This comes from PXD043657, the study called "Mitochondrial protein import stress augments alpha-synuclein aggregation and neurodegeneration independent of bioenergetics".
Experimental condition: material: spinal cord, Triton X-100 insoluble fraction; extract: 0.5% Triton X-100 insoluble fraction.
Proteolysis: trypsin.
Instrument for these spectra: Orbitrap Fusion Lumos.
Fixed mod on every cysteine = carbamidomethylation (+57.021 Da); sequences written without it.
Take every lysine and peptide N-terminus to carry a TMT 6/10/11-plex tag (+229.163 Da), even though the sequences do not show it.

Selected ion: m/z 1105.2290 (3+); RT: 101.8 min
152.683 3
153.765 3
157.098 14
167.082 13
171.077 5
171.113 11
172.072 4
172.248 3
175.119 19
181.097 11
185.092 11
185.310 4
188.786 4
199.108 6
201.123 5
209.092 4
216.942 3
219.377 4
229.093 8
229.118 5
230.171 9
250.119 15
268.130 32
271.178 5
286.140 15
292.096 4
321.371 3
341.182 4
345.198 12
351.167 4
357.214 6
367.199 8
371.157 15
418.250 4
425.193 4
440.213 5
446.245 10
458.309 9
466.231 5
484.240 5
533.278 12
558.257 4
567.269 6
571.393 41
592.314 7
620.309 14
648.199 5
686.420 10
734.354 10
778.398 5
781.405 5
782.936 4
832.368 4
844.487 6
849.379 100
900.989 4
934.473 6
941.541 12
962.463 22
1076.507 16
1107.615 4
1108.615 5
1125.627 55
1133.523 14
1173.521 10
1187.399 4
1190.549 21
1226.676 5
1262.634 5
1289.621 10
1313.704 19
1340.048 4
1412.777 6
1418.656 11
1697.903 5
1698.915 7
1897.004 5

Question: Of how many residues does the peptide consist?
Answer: 31 amino acid residues.

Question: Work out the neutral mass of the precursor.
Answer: By the relation M = (m/z − 1.00728) × 3, M is 3312.665 Da.

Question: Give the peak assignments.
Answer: {"175.119": "y1 +R", "458.309": "y4 +LGL", "571.393": "y5 +L", "686.420": "y6 +D", "844.487": "y8 +SA", "941.541": "y9 +P", "1125.627": "y11 +PS", "1226.676": "y12 +T", "1313.704": "y13 +S", "1412.777": "y14 +V", "1697.903": "y17 +PST", "345.198": "b1 +D", "446.245": "b2 +T", "533.278": "b3 +S", "620.309": "b4 +S", "734.354": "b5 +N", "849.379": "b6 +D", "962.463": "b7 +I", "1076.507": "b8 +N", "1133.523": "b9 +G", "1190.549": "b10 +G", "1289.621": "b11 +V", "1418.656": "b12 +E", "271.178": "y2-NH3", "1107.615": "y11-H2O", "1173.521": "b10-NH3", "418.250": "a2", "592.314": "a4", "934.473": "a7", "157.098": "internal GV", "167.082": "internal PS-H2O", "171.113": "internal LG", "172.072": "internal NG", "181.097": "internal PT-H2O", "185.092": "internal PS", "199.108": "internal PT", "201.123": "internal TV", "229.093": "internal NGG", "229.118": "internal DI", "268.130": "internal GVE-H2O", "286.140": "internal GVE", "371.157": "internal PSAD", "440.213": "internal PSPSA", "484.240": "internal PTPST", "230.171": "tag ion", "1108.615": "y11-H2O isotope", "1698.915": "y17 isotope"}

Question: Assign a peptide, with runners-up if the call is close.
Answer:
1. DTSSNDINGGVEPTPSTVSTPSPSADLLGLR [secure, 99%]

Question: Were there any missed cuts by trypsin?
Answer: Zero missed sites.

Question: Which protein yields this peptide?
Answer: AP-2 complex subunit alpha-1 (Ap2a1, P17426), residues 634 to 664.